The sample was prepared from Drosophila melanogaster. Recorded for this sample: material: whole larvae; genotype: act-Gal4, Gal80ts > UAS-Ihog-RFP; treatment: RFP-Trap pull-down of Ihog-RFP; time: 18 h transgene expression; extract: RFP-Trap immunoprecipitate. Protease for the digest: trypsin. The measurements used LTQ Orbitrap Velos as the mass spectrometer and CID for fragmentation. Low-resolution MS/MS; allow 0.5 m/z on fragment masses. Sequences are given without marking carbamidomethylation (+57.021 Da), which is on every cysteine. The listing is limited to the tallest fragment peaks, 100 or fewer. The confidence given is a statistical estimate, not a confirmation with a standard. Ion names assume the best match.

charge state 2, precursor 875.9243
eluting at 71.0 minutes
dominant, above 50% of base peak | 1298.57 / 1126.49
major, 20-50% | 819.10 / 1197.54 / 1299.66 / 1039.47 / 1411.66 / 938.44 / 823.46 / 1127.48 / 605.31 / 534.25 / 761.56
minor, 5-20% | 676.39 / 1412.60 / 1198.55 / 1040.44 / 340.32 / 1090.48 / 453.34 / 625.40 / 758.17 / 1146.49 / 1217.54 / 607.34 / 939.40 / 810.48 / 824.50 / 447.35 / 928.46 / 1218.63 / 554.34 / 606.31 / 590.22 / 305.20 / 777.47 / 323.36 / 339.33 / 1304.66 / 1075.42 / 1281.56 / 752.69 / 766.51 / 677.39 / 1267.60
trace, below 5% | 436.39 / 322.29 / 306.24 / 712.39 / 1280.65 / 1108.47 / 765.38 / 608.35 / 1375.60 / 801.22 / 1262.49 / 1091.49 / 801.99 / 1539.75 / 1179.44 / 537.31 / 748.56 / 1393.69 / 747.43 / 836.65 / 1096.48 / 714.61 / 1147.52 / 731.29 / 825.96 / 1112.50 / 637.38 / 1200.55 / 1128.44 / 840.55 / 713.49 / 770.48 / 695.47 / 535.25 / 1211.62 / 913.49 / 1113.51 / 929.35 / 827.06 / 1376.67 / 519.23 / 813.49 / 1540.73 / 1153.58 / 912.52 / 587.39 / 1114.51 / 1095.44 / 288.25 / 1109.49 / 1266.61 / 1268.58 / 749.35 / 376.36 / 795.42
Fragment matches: 447.35 -> y4, 534.25 -> y5, 605.31 -> y6, 676.39 -> y7, 823.46 -> y8, 938.44 -> y9, 1039.47 -> y10, 1126.49 -> y11, 1197.54 -> y12, 1298.57 -> y13, 1411.66 -> y14, 1539.75 -> y15, 819.10 -> y16²⁺, 340.32 -> b3, 453.34 -> b4, 554.34 -> b5, 625.40 -> b6, 712.39 -> b7, 813.49 -> b8, 928.46 -> b9, 1075.42 -> b10, 1146.49 -> b11, 1217.54 -> b12, 1304.66 -> b13, 1375.60 -> b14, 1108.47 -> y11-H2O, 1179.44 -> y12-H2O, 1280.65 -> y13-H2O, 1281.56 -> y13-NH3, 1393.69 -> y14-H2O, 761.56 -> y15-H2O²⁺, 537.31 -> b5-NH3, 607.34 -> b6-H2O, 695.47 -> b7-NH3, 795.42 -> b8-H2O, 1200.55 -> b12-NH3, 535.25 -> y5 13C, 606.31 -> y6 13C, 677.39 -> y7 13C, 824.50 -> y8 13C, 929.35 -> b9 13C, 939.40 -> y9 13C, 1040.44 -> y10 13C, 1127.48 -> y11 13C, 1147.52 -> b11 13C, 1198.55 -> y12 13C, 1218.63 -> b12 13C, 1299.66 -> y13 13C, 1376.67 -> b14 13C, 1412.60 -> y14 13C, 1540.73 -> y15 13C
Putative peptide: NPQITASTDFAASANSR, 99%
Modifications: none; Calculated mass: 1749.8282 Da; Bonds covered: 14 of 16; Source protein: L-lactate dehydrogenase (Ldh, Q95028); Position in protein: 74-90; Species: Drosophila melanogaster; Observed mass: 1749.834 Da